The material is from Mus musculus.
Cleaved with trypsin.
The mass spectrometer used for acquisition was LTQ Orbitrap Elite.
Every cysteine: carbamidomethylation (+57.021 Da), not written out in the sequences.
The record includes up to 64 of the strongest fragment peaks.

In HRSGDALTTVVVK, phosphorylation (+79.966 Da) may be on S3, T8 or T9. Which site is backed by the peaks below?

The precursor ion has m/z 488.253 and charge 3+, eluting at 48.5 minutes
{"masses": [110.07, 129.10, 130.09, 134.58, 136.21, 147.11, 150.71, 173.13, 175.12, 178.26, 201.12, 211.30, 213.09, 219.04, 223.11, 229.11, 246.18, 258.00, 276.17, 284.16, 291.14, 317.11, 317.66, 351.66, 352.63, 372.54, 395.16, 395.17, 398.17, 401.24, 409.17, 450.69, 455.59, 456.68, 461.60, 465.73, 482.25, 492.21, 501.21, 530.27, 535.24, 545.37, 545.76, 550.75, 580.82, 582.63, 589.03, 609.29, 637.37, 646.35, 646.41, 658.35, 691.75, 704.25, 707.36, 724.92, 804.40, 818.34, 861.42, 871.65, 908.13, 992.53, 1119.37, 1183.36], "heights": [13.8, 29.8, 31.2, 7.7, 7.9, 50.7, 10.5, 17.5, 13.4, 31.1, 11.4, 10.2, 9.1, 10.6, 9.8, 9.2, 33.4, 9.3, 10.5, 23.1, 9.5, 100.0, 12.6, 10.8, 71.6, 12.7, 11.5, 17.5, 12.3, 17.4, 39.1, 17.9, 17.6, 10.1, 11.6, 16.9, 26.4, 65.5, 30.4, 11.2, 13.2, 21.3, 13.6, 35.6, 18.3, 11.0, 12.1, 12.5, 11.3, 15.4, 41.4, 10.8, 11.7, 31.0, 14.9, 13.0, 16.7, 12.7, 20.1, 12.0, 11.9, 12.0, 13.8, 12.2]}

b5++ at 317.11, b6++ at 352.63 and y6 at 646.41: consistent with S3, not with T8. ion(s): b5++ at 317.11, b6++ at 352.63 and y6 at 646.41 | fits: S3 | does not fit: T9. The site is S3: HRS[Phospho]GDALTTVVVK.

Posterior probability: 0.99
Ions assigned: 147.11 is y1, 246.18 is y2, 173.13 is y3++, 545.37 is y5, 646.41 is y6, 317.11 is b5++, 704.25 is b6, 352.63 is b6++, 409.17 is b7++, 609.29 is b11++, 129.10 is y1-H2O, 130.09 is y1-NH3, 535.24 is b5-H3PO4, 450.69 is b8-H2O++, 501.21 is b9-H2O++, 550.75 is b10-H2O++, 455.59 is prec-H3PO4+++, 482.25 is prec-H2O+++, 201.12 is internal-TV, 401.24 is internal-TTVV, 110.07 is Imm-H